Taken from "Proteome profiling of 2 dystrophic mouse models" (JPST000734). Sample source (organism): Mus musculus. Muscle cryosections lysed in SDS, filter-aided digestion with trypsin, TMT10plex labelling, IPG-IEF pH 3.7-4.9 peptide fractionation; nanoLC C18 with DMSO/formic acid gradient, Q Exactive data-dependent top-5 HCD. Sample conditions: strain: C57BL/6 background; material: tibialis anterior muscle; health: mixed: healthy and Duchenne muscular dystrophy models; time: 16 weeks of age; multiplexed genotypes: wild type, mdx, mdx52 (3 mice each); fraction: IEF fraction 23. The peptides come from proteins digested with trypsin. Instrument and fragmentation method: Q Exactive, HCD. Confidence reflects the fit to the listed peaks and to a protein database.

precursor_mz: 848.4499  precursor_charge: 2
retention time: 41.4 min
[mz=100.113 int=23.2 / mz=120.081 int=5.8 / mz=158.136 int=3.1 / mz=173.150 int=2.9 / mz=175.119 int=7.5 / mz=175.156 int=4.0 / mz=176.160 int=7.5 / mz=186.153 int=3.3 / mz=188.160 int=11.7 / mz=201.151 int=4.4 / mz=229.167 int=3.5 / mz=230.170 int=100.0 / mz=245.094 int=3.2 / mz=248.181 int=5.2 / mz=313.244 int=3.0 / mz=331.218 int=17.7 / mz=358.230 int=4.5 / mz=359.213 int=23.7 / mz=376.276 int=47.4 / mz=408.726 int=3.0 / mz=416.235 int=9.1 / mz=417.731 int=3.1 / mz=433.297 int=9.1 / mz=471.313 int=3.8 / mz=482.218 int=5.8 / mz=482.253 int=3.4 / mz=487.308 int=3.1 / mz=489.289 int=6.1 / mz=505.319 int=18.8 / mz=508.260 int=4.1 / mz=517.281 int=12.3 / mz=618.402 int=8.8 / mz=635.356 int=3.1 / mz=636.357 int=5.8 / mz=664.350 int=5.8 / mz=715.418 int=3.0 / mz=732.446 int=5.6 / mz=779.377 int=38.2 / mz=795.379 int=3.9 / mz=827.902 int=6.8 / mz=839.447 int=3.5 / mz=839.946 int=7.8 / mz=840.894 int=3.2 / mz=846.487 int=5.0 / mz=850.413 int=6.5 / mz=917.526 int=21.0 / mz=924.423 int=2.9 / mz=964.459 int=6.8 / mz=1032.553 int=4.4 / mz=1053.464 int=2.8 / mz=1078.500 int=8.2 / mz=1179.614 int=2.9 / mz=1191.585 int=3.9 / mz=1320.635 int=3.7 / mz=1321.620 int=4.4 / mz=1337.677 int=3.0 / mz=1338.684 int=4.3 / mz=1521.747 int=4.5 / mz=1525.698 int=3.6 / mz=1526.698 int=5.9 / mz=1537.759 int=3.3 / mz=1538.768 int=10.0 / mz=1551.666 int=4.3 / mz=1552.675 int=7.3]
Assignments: 120.081 is imm F | 230.170 is tag ion | 331.218 is a1 | 359.213 is b1 | 376.276 is y1 | 416.235 is b2 | 487.308 is y2-H2O | 489.289 is a3 | 505.319 is y2 | 517.281 is b3 | 618.402 is y3 | 636.357 is a4 | 664.350 is b4 | 715.418 is y4-NH3 | 732.446 is y4 | 779.377 is b5 | 839.447 is precursor-H2O 2+ | 839.946 is precursor-NH3 2+ | 846.487 is y5 | 850.413 is b6 | 917.526 is y6 | 964.459 is b7 | 1032.553 is y7 | 1078.500 is b8 | 1179.614 is y8 | 1191.585 is b9 | 1320.635 is b10
Peptide: [+229.1629]-EGTFDANNLEK[+229.1629] (99%)
Mods: a TMT 6/10/11-plex tag on the N-terminus and a TMT 6/10/11-plex tag on K11
Molecular formula: C68[13C]8H120N16[15N]2O25
Matched intensity: 67%
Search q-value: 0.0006
Source protein: Large ribosomal subunit protein mL41 (Mrpl41, Q9CQN7)
Location: 104-114
Protein's organism: Mus musculus
Residues whose order the peaks leave open: none